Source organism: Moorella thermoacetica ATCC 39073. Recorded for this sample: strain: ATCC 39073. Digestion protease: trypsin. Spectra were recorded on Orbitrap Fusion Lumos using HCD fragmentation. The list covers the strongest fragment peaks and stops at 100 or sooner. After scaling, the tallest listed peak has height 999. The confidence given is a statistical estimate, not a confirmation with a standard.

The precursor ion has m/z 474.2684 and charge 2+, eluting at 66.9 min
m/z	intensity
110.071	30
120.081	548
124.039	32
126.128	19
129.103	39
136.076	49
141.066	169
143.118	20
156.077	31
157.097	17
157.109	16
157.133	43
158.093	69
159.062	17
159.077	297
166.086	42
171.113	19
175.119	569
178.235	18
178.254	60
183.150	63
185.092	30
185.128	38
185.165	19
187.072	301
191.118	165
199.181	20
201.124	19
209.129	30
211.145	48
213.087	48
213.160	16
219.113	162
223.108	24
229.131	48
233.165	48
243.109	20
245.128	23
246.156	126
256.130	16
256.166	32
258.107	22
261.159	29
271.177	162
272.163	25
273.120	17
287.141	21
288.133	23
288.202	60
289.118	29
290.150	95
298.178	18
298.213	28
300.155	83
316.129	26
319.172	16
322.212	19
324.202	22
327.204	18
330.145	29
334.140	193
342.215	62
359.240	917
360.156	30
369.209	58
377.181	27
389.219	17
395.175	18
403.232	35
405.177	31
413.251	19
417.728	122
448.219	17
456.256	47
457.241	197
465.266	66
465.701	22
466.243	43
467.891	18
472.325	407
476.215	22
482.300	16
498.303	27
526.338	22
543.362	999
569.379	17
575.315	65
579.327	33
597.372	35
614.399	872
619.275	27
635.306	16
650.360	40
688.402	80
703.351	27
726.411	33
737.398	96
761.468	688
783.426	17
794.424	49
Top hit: GEFAALLAR
Posterior probability: 0.99
PTMs: none | Theoretical neutral mass: 946.5236 Da | Bonds covered: 7 of 8 | Neutral mass: 946.522 Da
Ion assignments:
imm F 120.081
y1-H2O 157.109
int. AL-CO 157.133
y1-NH3 158.093
a2 159.077
y1 175.119
int. AL 185.128
b2 187.072
int. FA-CO 191.118
int. FA 219.113
y2-NH3 229.131
y2 246.156
int. AAL 256.166
int. FAA 290.150
int. ALL 298.213
b3-H2O 316.129
b3 334.140
y3-NH3 342.215
y3 359.240
a4 377.181
int. FAAL 403.232
b4 405.177
a5 448.219
prec-H2O++ 465.266
y4 472.325
b5 476.215
y5-NH3 526.338
y5 543.362
y6-NH3 597.372
y6 614.399
y7 761.468